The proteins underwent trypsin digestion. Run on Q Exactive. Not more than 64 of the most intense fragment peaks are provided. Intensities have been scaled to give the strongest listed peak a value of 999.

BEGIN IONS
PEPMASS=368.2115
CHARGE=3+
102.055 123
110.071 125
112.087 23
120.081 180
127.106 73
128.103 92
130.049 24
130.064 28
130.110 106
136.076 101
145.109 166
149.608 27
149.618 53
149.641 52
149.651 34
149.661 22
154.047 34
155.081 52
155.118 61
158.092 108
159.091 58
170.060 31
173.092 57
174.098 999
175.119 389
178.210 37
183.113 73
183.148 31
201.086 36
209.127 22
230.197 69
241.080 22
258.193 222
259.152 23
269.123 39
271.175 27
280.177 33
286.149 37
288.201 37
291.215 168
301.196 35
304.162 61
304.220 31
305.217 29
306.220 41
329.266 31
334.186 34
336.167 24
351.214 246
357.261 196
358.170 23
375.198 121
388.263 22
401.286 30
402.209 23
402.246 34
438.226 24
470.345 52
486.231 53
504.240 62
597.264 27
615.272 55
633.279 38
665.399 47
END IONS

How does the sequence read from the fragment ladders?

Charge 3+ and m/z 368.2115 put the neutral mass of the precursor at 1101.613 Da.

Beginning at water plus a proton (19.018), read the y ions from the C-terminus:
y1 175.119: +156.101 = R
y2 304.162: +129.043 = E
y3 375.198: +71.036 = A
y4 504.240: +129.042 = E
y5 633.279: +129.039 = E
Delta (MH+ - last y): 469.34 = a gap, left open

b series read N-terminus first; origin at a proton (1.007):
b1 258.193: +257.186 = L/I with the terminal +144.10
b2 357.261: +99.068 = V
b3 470.345: +113.084 = L/I

Spectrum assigned to [iTRAQ4plex]-LVIEEAER (calc. 1101.615 Da). The ladders do not distinguish L from I.

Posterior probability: 99%
Assignments:
175.119  y1 +R
304.162  y2 +E
375.198  y3 +A
504.240  y4 +E
633.279  y5 +E
258.193  b1 +[iTRAQ4plex]-L
357.261  b2 +V
470.345  b3 +I
158.092  y1-NH3
286.149  y2-H2O
358.170  y3-NH3
486.231  y4-H2O
615.272  y5-H2O
230.197  a1
329.266  a2
102.055  E immonium
112.087  R-NH3 immonium
145.109  whole tag